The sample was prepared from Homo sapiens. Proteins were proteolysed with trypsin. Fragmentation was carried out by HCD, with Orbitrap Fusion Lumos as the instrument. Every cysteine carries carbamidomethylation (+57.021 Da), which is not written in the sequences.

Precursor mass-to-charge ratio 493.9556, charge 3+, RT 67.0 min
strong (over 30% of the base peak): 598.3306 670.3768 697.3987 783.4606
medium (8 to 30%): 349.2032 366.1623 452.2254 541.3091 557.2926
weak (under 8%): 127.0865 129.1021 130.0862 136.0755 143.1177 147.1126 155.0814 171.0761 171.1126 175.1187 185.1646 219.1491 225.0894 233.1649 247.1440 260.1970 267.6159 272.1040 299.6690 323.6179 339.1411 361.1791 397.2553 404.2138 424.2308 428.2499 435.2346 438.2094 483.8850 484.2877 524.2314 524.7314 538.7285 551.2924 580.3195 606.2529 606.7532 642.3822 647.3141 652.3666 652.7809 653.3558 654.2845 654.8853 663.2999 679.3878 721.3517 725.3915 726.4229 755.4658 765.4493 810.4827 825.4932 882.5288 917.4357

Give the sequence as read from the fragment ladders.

The neutral mass is 1478.845 Da for the 3+ precursor at m/z 493.9556.

y ladder as read from the C-terminus, with water plus a proton (19.018) as the base:
y1 147.1126: +128.0948 = K
y2 260.1970: +113.0844 = L/I
y3 397.2553: +137.0583 = H
y4 484.2877: +87.0324 = S
y5 541.3091: +57.0214 = G
y6 598.3306: +57.0215 = G
y7 697.3987: +99.0681 = V
y8 810.4827: +113.0840 = L/I
Remainder from the last y ion to MH+: 669.37 = a gap that this step does not resolve

Beginning at a proton (1.007), read the b ions from the N-terminus:
b ion 428.2499: +427.2426 = a gap that this step does not resolve
b ion 557.2926: +129.0427 = perhaps E
b ion 670.3768: +113.0842 = L/I
b ion 783.4606: +113.0838 = L/I
b ion 882.5288: +99.0682 = V

Combined: <427.2426><129.0427>LLVGGSHLK. These steps give only the mass of each gap. Leu and Ile weigh the same, so both are written L.

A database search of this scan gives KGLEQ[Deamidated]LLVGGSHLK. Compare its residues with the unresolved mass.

KGLE weighs 427.243, for the gap of 427.2426.
Q[Deamidated] weighs 129.043, for the gap of 129.0427.
Whole peptide: calculated 1478.846 Da, measured 1478.845.

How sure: 99%
Explained peaks: {"y1-18": 129.1021, "y1-17": 130.0862, "internal-GL-28": 143.1177, "y1": 147.1126, "internal-GL": 171.1126, "y2": 260.1970, "y6^2+": 299.6690, "internal-GGSH": 339.1411, "y7^2+": 349.2032, "y3": 397.2553, "b4": 428.2499, "y4": 484.2877, "y5": 541.3091, "b5": 557.2926, "y6-18": 580.3195, "y6": 598.3306, "a6": 642.3822, "b6-18": 652.3666, "b6-17": 653.3558, "b6": 670.3768, "y7-18": 679.3878, "y7": 697.3987, "a7": 755.4658, "b7-18": 765.4493, "b7": 783.4606, "y8": 810.4827, "b8": 882.5288}